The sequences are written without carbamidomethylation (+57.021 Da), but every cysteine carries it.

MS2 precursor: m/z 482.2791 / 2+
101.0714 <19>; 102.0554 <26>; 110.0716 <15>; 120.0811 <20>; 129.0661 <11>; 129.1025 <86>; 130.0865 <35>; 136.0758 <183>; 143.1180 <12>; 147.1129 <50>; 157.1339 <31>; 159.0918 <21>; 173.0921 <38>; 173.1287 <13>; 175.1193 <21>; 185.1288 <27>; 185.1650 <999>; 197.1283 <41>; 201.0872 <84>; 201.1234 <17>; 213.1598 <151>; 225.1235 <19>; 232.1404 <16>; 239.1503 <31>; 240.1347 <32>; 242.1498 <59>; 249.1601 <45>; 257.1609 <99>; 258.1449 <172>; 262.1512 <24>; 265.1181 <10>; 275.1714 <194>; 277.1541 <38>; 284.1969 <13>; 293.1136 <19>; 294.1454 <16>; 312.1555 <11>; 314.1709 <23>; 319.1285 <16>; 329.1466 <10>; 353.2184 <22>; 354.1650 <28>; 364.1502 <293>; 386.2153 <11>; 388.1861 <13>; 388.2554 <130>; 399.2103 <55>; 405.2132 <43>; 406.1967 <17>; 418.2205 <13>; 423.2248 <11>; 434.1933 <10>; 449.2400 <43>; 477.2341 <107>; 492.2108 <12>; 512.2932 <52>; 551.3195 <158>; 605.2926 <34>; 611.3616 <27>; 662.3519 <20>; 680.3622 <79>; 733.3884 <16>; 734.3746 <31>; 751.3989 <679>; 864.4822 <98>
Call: VIAEYLQK
Confidence in the match: firm
Runners-up: none close
Chemical formula: C45H74N10O13; Theoretical neutral mass: 962.5437 Da; Mass error: -0.0 ppm; Cleavages seen: 7 of 7; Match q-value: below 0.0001; Precursor neutral mass: 962.544 Da
Matched peaks:
* 147.1129 = y1
* 275.1714 = y2
* 388.2554 = y3
* 551.3195 = y4
* 680.3622 = y5
* 751.3989 = y6
* 864.4822 = y7
* 213.1598 = b2
* 284.1969 = b3
* 129.1025 = y1-H2O
* 130.0865 = y1-NH3
* 257.1609 = y2-H2O
* 258.1449 = y2-NH3
* 662.3519 = y5-H2O
* 733.3884 = y6-H2O
* 734.3746 = y6-NH3
* 185.1650 = a2
* 157.1339 = internal IA-CO
* 173.0921 = internal AE-CO
* 185.1288 = internal IA
* 201.0872 = internal AE
* 242.1498 = internal LQ
* 249.1601 = internal YL-CO
* 265.1181 = internal EY-CO
* 277.1541 = internal YL
* 293.1136 = internal EY
* 314.1709 = internal IAE
* 364.1502 = internal AEY
* 388.1861 = internal EYL-H2O
* 405.2132 = internal YLQ
* 406.1967 = internal EYL
* 477.2341 = internal IAEY
* 101.0714 = immonium Q
* 102.0554 = immonium E
* 136.0758 = immonium Y

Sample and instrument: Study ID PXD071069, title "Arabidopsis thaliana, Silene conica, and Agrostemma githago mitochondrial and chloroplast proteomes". Protein cleavage by trypsin. For these measurements the instrument was Q Exactive HF and fragmentation was done by HCD.